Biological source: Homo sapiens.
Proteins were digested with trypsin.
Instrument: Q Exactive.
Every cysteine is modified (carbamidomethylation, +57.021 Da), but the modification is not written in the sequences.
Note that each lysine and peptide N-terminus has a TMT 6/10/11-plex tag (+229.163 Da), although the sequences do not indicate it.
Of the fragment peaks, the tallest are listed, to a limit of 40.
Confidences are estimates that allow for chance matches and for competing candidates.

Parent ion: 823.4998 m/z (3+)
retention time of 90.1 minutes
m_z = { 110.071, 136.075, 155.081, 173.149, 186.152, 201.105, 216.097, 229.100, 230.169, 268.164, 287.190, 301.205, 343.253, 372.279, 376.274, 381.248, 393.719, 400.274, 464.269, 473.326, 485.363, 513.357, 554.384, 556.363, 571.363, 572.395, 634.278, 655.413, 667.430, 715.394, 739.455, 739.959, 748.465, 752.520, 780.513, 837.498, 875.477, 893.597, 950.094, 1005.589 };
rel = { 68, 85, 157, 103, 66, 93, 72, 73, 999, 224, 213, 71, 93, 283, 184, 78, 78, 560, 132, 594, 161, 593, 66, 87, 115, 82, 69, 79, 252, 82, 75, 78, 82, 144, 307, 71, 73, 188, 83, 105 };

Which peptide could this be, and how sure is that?
GLLPGLLPAPADKLT[Phospho]PK (prob. 99%)

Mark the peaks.
y(1)	376.274
y(2)	473.326
b(1)	287.190
b(2)	400.274
b(3)	513.357
b(5)	667.430
b(6)	780.513
b(7)	893.597
y(3)-98	556.363
y(6)-98^2	571.363
y(8)-98^2	655.413
y(10)-98^2	739.455
a(2)	372.279
a(3)	485.363
a(6)	752.520
internal-PG	155.081
internal-LPG	268.164
internal-LLPG	381.248
cleaved tag	230.169
y(10)-98^2 isotope	739.959

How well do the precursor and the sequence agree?
Compared with the calculated m/z (823.5002), the error amounts to -0.5 ppm.

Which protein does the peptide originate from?
Enhancer of mRNA-decapping protein 4 (EDC4, Q6P2E9), residues 679 to 695.

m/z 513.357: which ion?
Ion: b(3). m/z: 513.357. Corresponds to the first 3 residues (GLL), charge 1+.

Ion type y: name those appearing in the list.
y1 and y2.